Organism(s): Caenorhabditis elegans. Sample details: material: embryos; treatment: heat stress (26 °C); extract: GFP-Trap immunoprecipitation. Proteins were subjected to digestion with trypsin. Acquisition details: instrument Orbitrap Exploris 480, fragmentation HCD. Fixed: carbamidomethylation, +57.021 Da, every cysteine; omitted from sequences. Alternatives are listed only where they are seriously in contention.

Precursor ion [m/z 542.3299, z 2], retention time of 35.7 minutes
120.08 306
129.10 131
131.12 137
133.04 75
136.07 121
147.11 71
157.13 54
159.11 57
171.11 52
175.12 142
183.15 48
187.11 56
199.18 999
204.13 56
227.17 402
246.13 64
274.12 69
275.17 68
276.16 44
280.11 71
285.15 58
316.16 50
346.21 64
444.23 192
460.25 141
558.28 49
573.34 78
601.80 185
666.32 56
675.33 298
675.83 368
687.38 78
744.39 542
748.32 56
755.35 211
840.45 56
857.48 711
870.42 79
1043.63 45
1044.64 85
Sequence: LIIGNINAAGK [99%]
Modified residues: none; Theoretical neutral mass: 1082.6448 Da; Precursor error: +0.4 ppm; Backbone bonds with an ion: 8 of 10; Protein match: Exocyst component Exo84 C-terminal domain-containing protein (exoc-8, Q95Q35); Precursor neutral mass: 1082.645 Da; Residues whose order the peaks leave open: N5-I6
Peaks accounted for:
120.08 306 ?
129.10 131 y1-H2O
131.12 137 ?
133.04 75 ?
136.07 121 ?
147.11 71 y1
157.13 54 ?
159.11 57 ?
171.11 52 int. IG
175.12 142 ?
183.15 48 ?
187.11 56 y2-NH3
199.18 999 a2
204.13 56 y2
227.17 402 b2
246.13 64 ?
274.12 69 ?
275.17 68 y3
276.16 44 ?
280.11 71 ?
285.15 58 int. IGN
316.16 50 ?
346.21 64 y4
444.23 192 ?
460.25 141 y5
558.28 49 ?
573.34 78 ?
601.80 185 ?
666.32 56 ?
675.33 298 ?
675.83 368 ?
687.38 78 y7
744.39 542 y8
748.32 56 ?
755.35 211 ?
840.45 56 y9-NH3
857.48 711 y9
870.42 79 ?
1043.63 45 ?
1044.64 85 ?